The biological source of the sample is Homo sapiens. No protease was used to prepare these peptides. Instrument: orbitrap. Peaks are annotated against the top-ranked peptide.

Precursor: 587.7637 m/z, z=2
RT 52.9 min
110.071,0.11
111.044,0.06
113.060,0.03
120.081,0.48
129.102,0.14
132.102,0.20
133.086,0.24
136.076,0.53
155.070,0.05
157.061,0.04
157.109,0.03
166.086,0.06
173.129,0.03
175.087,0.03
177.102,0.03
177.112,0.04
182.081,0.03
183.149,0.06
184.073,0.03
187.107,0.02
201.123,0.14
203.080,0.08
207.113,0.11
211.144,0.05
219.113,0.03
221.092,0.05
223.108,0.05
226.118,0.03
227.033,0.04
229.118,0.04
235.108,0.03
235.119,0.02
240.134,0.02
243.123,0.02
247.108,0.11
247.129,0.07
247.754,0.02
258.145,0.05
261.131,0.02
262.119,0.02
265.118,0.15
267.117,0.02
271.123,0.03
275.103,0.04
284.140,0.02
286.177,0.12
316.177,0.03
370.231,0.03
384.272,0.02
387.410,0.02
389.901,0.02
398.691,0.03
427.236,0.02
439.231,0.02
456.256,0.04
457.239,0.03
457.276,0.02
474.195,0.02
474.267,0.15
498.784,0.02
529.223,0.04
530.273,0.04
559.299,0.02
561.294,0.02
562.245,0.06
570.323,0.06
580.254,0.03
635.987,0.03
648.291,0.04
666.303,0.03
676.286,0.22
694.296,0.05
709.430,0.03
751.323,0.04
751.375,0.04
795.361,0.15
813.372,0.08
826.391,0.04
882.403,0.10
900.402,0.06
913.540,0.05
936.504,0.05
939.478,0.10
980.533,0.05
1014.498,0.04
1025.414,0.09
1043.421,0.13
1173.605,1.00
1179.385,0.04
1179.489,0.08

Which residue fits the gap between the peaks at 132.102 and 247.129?
Measured gap 115.027 versus residue mass 115.027: a match to aspartate (D).

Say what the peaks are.
136.076 → immonium Y
120.081 → immonium F
676.286 → b5-H2O
132.102 → y1
265.118 → a2
1043.421 → b8
882.403 → y7
1025.414 → b8-H2O
247.129 → y2
562.245 → b4-H2O
694.296 → b5
229.118 → y2-H2O
751.375 → y6
275.103 → b2-H2O
580.254 → b4
666.303 → a5

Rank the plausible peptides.
- EYMRNFSDL (confidence 99%)

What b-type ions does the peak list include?
b4, b5 and b8.

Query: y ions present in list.
y1, y2, y6 and y7.

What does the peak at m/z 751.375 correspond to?
The signal at m/z 751.375 corresponds to y6, namely the last 6 residues (RNFSDL), charge 1+.

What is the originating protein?
Protein phosphatase 1B (PPM1B, O75688), residues 115 to 123.